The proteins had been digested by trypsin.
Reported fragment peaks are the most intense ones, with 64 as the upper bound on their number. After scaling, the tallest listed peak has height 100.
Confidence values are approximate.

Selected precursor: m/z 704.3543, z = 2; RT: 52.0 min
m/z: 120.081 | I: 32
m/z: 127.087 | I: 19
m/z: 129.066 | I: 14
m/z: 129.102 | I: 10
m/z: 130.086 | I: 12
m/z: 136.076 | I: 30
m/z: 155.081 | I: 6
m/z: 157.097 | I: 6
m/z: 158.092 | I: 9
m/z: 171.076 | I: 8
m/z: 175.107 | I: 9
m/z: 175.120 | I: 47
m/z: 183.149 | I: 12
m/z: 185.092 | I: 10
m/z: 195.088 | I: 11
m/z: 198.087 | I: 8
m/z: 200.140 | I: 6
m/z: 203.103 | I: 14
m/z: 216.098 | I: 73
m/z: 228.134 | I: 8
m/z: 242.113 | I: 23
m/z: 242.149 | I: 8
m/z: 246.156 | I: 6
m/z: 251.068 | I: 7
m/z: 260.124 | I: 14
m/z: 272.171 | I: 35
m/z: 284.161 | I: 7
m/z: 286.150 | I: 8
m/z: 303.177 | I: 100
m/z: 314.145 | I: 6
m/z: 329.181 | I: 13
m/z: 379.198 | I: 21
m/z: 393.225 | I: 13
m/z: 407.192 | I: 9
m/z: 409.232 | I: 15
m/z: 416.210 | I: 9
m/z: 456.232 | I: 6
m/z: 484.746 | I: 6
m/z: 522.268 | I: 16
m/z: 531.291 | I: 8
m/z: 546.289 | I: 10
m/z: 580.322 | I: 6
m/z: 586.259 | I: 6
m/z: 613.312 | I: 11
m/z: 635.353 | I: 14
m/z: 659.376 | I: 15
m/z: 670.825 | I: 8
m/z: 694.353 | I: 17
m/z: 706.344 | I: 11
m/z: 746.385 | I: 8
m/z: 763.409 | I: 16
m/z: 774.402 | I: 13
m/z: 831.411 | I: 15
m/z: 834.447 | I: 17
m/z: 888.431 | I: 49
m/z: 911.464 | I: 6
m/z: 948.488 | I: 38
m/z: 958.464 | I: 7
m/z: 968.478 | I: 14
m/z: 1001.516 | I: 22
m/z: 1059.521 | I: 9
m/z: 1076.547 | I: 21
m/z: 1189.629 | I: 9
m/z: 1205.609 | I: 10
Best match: TTGFIGHYLDQR (0.99)
Modified residues: none; Formula: C63H94N18O19; Theoretical neutral mass: 1406.6943 Da; Precursor mass error: -0.2 ppm; Explained intensity: 46%; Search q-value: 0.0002; Protein match: ATP-citrate synthase (PTSG_09520, F2UL87); Residues: 1047-1058; Measured neutral mass: 1406.694 Da; Order not fixed by the main ion series: L9-D10
Annotation:
120.081	F immonium
136.076	Y immonium
158.092	y1-NH3
175.107	a2
175.120	y1
185.092	b2-H2O
195.088	GH internal
203.103	b2
242.113	b3-H2O
260.124	b3
286.150	y2-NH3
303.177	y2
379.198	a4
407.192	b4
416.210	y6²⁺
531.291	y4
694.353	y5
831.411	y6
888.431	y7
1001.516	y8
1205.609	y10
Looks chimeric with: TNLQNAQIEFAR (2+), giving b2 216.098, y2 246.156, b3 329.181, y3 393.225, y4 522.268, y5 635.353, y6 763.409, y7 834.447, y8 948.488, y9 1076.547, y10 1189.629